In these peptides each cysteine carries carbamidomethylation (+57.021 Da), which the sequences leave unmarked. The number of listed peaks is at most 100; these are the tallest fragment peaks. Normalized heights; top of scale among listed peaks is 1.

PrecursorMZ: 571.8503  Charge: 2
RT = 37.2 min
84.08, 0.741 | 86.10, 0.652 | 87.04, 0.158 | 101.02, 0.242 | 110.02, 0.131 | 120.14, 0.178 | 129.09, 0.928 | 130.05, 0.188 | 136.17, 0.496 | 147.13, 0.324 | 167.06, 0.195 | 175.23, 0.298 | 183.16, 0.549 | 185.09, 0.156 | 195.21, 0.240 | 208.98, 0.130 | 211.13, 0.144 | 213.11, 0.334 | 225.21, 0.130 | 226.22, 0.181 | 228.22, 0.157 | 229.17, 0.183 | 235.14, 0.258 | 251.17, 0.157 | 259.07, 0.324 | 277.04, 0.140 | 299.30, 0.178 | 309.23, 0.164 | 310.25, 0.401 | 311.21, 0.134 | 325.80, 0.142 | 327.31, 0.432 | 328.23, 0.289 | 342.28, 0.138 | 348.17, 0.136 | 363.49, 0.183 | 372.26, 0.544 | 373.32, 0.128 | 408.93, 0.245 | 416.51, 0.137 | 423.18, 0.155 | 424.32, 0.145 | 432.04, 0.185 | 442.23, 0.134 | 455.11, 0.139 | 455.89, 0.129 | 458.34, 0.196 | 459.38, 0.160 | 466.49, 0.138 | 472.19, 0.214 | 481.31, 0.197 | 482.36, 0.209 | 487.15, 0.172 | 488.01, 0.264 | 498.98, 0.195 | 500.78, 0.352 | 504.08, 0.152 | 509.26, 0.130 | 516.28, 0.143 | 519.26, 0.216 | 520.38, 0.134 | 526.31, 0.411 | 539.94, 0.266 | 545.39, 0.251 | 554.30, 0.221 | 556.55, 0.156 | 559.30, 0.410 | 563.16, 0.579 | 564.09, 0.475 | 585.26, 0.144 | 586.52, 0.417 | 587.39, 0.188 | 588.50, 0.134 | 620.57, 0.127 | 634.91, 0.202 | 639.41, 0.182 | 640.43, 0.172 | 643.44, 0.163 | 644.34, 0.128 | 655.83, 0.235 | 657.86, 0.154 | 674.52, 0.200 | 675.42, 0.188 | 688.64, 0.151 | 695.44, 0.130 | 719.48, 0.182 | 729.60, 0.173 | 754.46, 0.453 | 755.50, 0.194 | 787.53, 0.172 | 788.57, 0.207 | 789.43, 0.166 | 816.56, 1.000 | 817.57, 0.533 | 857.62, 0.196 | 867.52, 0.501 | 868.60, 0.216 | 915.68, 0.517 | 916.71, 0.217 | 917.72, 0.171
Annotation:
* 86.10 = imm(L/I)
* 120.14 = imm(F)
* 129.09 = y(1)-H2O
* 147.13 = y(1)
* 211.13 = b(2)-NH3
* 228.22 = b(2)
* 299.30 = a(3)
* 309.23 = b(3)-H2O
* 310.25 = b(3)-NH3
* 327.31 = b(3)
* 372.26 = y(3)
* 373.32 = y(3) isotope
* 408.93 = y(7)++
* 424.32 = b(4)
* 458.34 = y(8)++
* 519.26 = y(4)
* 563.16 = parent-H2O++
* 719.48 = y(6)
* 816.56 = y(7)
* 817.57 = y(7) isotope
* 915.68 = y(8)
* 916.71 = y(8) isotope
Interpretation: KVVPLSFPQK
Posterior probability: 99%
Theoretical neutral mass: 1141.6859 Da
Error: +0.1 ppm
Share of listed intensity explained: 32%
Cleavages seen: 6 of 9
Order not shown by the fragments: K1-V2, L5-S6, P8-Q9

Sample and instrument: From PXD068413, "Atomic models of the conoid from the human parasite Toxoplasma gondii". Biological source: Toxoplasma gondii. The digesting enzyme was trypsin. Run on Orbitrap Eclipse. MS2 resolution: low (0.5 m/z tolerance).